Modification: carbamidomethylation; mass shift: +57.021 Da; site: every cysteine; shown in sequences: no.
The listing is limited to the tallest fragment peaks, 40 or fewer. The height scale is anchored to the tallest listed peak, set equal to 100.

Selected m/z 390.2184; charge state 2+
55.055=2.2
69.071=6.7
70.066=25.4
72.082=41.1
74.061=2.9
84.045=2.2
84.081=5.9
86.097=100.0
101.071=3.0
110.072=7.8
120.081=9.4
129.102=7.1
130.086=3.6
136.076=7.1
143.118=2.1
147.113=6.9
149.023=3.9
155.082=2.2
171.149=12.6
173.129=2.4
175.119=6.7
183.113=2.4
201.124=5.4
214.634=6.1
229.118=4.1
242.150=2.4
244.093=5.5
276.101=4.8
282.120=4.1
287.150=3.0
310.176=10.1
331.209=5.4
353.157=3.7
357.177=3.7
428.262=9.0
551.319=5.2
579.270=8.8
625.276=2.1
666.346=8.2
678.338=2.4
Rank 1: IDAGLYK
Est. probability: 98%
Formula: C36H58N8O11
Calculated mass: 778.4225 Da
Precursor error: -0.3 ppm
Share of listed intensity explained: 49%
Backbone bonds with an ion: 5 of 6
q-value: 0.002
Neutral mass: 778.422 Da
Marked peaks: 147.113 -> y1, 310.176 -> y2, 551.319 -> y5, 666.346 -> y6, 229.118 -> b2, 357.177 -> b4, 129.102 -> y1-H2O, 130.086 -> y1-NH3, 201.124 -> a2, 242.150 -> internal-AGL, 244.093 -> internal-DAG, 84.081 -> imm(K-NH3), 86.097 -> imm(L/I), 136.076 -> imm(Y)
Looks chimeric with: SGHAVGDIPGVR [z=3] - 175.119 -> y1, 282.120 -> b3, 331.209 -> y3, 353.157 -> b4, 428.262 -> y4

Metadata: The protease here was trypsin. Fragmentation: HCD.